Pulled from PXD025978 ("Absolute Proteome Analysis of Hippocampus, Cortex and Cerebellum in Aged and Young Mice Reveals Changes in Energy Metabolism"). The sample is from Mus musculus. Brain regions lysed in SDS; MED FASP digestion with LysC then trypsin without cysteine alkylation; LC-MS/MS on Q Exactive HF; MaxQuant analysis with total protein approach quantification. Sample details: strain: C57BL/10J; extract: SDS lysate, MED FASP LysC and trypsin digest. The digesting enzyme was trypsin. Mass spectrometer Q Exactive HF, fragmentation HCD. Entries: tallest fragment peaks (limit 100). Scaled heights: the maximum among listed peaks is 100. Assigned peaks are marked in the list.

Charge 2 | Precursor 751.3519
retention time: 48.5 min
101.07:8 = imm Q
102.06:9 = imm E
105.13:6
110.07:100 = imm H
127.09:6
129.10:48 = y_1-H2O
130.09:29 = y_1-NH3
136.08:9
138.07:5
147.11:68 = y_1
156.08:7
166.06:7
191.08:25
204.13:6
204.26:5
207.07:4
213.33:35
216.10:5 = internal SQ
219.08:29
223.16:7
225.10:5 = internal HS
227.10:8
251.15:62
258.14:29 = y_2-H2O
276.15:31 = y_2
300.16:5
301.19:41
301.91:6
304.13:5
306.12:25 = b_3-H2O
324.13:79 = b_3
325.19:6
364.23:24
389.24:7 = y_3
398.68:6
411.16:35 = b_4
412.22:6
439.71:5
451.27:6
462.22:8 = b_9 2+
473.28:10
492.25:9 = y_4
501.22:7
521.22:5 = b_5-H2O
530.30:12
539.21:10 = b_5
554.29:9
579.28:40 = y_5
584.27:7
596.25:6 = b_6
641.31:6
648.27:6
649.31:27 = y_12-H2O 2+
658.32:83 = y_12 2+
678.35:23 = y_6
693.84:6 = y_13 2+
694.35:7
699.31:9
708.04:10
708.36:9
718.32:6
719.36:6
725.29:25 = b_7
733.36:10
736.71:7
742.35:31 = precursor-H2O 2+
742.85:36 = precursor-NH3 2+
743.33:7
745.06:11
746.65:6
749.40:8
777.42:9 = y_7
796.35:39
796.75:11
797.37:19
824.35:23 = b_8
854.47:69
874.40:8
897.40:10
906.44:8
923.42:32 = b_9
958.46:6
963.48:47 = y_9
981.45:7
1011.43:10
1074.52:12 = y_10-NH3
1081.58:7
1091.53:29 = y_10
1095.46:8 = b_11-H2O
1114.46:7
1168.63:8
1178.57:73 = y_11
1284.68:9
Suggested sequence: DAHSQGEVVSCLEK
Match confidence: secure
Mods: none
Cleavages seen: 13 of 13
From protein: Golgi apparatus protein 1 (Glg1, Q61543)
Species: Mus musculus
Stretches of unproven order: none
Probable co-eluting peptide: M[+15.9949]ADSGGLPQVTQPGK, charge 2, m/z 751.37; its peaks: y_2 at 204.13; b_2 at 219.08; y_3 at 301.19; y_5 at 530.30; b_7 at 648.27; y_8 at 854.47; y_12 at 1168.63